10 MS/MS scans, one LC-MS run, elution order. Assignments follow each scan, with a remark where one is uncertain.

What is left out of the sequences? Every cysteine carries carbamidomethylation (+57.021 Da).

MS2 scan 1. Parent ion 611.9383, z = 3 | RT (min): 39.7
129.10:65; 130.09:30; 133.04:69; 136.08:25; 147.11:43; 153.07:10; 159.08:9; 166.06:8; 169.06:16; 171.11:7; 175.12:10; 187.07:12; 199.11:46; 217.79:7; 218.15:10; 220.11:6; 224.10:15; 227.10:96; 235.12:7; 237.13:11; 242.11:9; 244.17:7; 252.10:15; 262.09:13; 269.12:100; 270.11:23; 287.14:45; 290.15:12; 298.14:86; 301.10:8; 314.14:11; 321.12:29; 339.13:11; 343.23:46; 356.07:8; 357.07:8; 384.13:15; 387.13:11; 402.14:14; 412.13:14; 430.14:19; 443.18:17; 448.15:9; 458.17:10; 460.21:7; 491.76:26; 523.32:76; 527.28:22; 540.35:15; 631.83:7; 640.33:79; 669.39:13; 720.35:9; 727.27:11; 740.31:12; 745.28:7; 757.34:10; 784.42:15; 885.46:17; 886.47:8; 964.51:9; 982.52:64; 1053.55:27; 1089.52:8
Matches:
1) EGTCPEAP[+15.9949]TDECKPVK (30%)
Annotated peaks:
ion	m/z
y1	147.11
y3	343.23
y9	1089.52
b2	187.07
b4	448.15
b7	745.28
y1-H2O	129.10
y1-NH3	130.09
b2-H2O	169.06
b3-H2O	270.11
b4-H2O	430.14
b7-H2O	727.27
a2	159.08
immonium C(cam)	133.04

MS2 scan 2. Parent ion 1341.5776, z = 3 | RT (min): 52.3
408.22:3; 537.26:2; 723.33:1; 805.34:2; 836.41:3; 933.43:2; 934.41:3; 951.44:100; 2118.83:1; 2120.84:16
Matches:
1) SPPEEPPDFCCPKCQYQAPDMDTLQIHVMECIE with an M+1 precursor (60%)
Annotated peaks:
ion	m/z
y16++	951.44
b17	2120.84

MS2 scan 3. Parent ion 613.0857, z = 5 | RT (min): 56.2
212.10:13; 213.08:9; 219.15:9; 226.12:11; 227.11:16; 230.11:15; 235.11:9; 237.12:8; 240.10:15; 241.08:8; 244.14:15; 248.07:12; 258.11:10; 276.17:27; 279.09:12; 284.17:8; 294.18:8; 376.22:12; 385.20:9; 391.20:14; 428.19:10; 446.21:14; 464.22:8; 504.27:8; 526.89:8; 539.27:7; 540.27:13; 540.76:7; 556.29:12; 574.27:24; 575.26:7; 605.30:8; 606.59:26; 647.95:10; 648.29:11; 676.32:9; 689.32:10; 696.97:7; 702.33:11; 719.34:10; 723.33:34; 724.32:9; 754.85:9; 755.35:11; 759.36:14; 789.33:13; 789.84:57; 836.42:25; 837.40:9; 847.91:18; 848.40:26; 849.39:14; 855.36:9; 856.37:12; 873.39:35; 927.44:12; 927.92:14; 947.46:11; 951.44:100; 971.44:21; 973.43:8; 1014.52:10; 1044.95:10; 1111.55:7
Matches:
1) SRW[+15.9949]QEGNVFSCSVMHEALHNHYTQK (90%)
Bonds covered: 12 of 24
Residues the ladder does not order: S1-R2, E5-V8, S12-V13, M14-E16, A17-L18, H19-N20, H21-Y22, T23-K25
Annotated peaks:
ion	m/z
y3	376.22
y5+++	226.12
y7	927.44
y7++	464.22
y9	1111.55
y9++	556.29
y12++	754.85
y14++	847.91
y15++	927.92
y16++	971.44
y17+++	696.97
b2	244.14
b3	446.21
b4	574.27
b8	973.43
b2-NH3	227.11
b7-H2O	856.37
y14++ isotope	848.40

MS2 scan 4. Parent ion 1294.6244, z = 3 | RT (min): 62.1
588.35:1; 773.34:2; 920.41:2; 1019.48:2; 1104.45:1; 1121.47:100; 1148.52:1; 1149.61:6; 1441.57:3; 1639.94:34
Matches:
1) DPSEYVAN[+0.9840]SASALFSQDISVKMASDFLM[+15.9949]KLSAANQK with an M+1 precursor (30%)
2) DPSEYVANSASALFSQDISVKMASDFLM[+15.9949]KLSAAN[+0.9840]QK with an M+1 precursor (15%)
Annotated peaks (best match):
ion	m/z
b11-H2O	1104.45

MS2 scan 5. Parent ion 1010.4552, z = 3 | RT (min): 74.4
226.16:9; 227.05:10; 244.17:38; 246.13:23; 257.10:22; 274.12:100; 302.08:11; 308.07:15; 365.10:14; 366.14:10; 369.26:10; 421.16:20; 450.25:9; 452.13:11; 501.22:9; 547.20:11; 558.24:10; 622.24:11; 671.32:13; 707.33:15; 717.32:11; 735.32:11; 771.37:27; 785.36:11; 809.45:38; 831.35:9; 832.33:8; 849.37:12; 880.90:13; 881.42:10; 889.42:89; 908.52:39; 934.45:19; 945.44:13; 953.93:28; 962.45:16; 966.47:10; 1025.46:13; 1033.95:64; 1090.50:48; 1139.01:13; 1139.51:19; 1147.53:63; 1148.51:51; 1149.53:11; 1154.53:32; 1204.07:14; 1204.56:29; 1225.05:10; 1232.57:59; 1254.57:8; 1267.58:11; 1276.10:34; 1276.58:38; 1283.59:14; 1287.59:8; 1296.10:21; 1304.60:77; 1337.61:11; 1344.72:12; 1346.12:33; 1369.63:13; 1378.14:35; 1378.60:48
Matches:
1) LCM[+15.9949]GSGLNLCEPNNK[+42.0470]EGYYGYTGAFR (35%)
Annotated peaks:
ion	m/z
y4	450.25
y7	771.37
y8	934.45
y10	1154.53
y11	1283.59
y20++	1204.56
y22++	1276.58
y24++	1378.60
b2	274.12
b3	421.16
b6	622.24
b7	735.32
b8	849.37
b9	962.45
y15-NH3++	881.42
y16-H2O++	945.44
y17-H2O++	1025.46
y19-H2O++	1139.01
y19-NH3++	1139.51
y22-H2O++	1267.58
y23-H2O++	1296.10
y24-H2O++	1369.63
b5-CH4SO	501.22
b5-H2O	547.20
b6-CH4SO	558.24
b7-CH4SO	671.32
b7-H2O	717.32
b8-CH4SO	785.36
b8-H2O	831.35
b8-NH3	832.33
a2	246.13
a7	707.33
CM[+15.9949]G internal	365.10
CM[+15.9949]GS internal	452.13

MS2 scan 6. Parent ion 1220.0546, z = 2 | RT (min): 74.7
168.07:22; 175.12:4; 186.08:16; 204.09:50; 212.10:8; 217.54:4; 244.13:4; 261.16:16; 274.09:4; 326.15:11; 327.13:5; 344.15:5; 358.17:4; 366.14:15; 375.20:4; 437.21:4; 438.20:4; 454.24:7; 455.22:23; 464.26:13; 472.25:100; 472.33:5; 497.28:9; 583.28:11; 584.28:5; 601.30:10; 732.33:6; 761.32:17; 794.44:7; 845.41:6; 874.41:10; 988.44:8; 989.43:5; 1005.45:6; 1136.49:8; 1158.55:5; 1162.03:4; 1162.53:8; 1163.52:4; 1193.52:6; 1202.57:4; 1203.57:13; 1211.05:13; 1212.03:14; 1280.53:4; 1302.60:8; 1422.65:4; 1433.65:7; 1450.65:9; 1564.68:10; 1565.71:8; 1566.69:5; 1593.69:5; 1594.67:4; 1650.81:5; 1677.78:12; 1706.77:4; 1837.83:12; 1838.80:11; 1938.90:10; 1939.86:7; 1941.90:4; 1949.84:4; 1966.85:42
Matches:
1) DSSLCK[+42.0470]LCMGSGLNLCEPNNK (85%)
Bonds covered: 13 of 20
Residues the ladder does not order: S2-K6, G10-S11, G12-L13, N20-K21
Annotated peaks:
ion	m/z
y2	261.16
y3	375.20
y4	472.25
y5	601.30
y6	761.32
y7	874.41
y8	988.44
y10	1158.55
y12	1302.60
y13	1433.65
y14	1593.69
y15	1706.77
y20++	1162.53
b14	1565.71
b16	1838.80
y2-NH3	244.13
y3-NH3	358.17
y4-H2O	454.24
y4-NH3	455.22
y5-H2O	583.28
y5-NH3	584.28
b8-NH3	989.43
b17-H2O	1949.84
precursor-H2O++	1211.05
PN internal	212.10
PNN internal	326.15

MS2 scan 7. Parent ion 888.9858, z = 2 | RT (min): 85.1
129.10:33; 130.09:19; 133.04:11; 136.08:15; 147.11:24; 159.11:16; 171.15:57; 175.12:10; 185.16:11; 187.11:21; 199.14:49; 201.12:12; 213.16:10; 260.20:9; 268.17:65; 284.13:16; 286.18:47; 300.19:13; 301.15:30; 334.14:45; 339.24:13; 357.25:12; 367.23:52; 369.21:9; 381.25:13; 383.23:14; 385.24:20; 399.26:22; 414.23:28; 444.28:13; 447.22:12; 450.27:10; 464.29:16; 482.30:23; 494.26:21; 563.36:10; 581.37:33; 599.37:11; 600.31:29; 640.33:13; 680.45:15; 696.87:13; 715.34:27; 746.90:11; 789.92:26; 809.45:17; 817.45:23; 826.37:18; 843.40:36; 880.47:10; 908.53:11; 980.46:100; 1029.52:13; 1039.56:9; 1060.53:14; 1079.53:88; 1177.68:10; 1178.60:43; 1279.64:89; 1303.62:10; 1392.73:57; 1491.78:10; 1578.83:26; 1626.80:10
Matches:
1) VVSVLTVVHQDWLN[-17.0265]GK (60%)
Annotated peaks:
ion	m/z
y1	147.11
y3	301.15
y4	414.23
y5	600.31
y6	715.34
y7	843.40
y8	980.46
y9	1079.53
y10	1178.60
y11	1279.64
y11++	640.33
y12	1392.73
y12++	696.87
y13	1491.78
y14	1578.83
y14++	789.92
b2	199.14
b3	286.18
b4	385.24
b6	599.37
y1-H2O	129.10
y1-NH3	130.09
y2-NH3	187.11
y3-NH3	284.13
y7-NH3	826.37
b3-H2O	268.17
b4-H2O	367.23
b6-H2O	581.37
a2	171.15
a4	357.25
precursor-NH3++	880.47
VL-CO internal	185.16
TV internal	201.12
VL internal	213.16
SVL internal	300.19

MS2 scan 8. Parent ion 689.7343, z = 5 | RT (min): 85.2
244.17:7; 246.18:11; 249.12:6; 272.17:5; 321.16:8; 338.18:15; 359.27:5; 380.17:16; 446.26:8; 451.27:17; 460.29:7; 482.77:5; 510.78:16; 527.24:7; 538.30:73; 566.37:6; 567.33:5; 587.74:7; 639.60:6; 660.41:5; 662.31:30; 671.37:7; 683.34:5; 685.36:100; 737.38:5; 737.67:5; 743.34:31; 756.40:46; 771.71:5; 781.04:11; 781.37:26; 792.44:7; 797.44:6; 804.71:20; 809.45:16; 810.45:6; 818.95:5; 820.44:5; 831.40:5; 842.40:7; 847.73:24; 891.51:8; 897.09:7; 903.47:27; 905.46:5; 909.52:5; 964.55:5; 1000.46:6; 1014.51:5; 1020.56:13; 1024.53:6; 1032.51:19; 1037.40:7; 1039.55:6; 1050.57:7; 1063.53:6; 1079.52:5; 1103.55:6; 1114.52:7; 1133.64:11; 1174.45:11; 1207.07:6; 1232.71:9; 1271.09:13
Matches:
1) TDTSHHDQDHPTFNK[+42.0106]ITPNLAEFAFSLYR (35%)
Annotated peaks:
ion	m/z
y2	338.18
y3	451.27
y4	538.30
y5	685.36
y6	756.40
y7	903.47
y8	1032.51
y9	1103.55
b9	1037.40
b10	1174.45
b10++	587.74
b20+++	781.37
b21++	1207.07
b23+++	897.09
y2-NH3	321.16
y8-H2O	1014.51
b17-H2O++	1000.46
TF internal	249.12

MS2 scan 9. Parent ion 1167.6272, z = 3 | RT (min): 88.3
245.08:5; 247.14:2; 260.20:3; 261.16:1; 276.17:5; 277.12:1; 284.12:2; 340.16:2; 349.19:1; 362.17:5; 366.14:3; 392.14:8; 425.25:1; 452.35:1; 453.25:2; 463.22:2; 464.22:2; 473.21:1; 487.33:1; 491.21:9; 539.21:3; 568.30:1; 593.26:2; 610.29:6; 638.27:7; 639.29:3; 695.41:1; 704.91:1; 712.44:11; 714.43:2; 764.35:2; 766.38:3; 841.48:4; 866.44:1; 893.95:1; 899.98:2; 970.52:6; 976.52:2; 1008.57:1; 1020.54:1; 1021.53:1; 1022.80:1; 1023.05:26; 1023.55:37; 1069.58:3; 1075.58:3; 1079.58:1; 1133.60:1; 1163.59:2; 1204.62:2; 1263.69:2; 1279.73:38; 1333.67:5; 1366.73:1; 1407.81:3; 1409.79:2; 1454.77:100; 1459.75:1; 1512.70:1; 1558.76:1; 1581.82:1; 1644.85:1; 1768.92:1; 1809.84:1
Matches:
1) LQAYPEELIRQRPGHDGHPEYLIRWSVLK (25%)
Annotated peaks:
ion	m/z
y2	260.20

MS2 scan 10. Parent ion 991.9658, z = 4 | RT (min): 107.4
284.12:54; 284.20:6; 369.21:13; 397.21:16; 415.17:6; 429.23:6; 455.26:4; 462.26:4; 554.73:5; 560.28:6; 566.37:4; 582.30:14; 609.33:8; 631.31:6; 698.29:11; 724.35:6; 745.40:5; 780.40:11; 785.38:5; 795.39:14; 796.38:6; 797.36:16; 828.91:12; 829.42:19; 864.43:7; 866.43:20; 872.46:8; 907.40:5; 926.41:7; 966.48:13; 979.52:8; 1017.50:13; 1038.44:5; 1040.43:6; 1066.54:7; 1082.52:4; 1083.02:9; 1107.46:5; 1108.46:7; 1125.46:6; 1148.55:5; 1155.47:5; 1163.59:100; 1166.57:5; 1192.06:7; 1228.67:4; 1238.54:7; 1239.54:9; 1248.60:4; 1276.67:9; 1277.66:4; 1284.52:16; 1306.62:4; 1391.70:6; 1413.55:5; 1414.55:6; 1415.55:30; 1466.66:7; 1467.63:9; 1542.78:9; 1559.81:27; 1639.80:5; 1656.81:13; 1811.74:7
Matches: no peptide assigned

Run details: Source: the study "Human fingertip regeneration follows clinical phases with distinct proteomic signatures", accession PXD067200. Sample from Homo sapiens. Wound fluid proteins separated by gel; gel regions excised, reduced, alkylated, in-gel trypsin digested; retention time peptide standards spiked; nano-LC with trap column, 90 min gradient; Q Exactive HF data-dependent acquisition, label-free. The sample: material: wound fluid; clinical group: fingertip amputation wound; treatment: silicone finger cap. The protein sample was treated with trypsin for digestion. What were the spectra measured on? Q Exactive HF.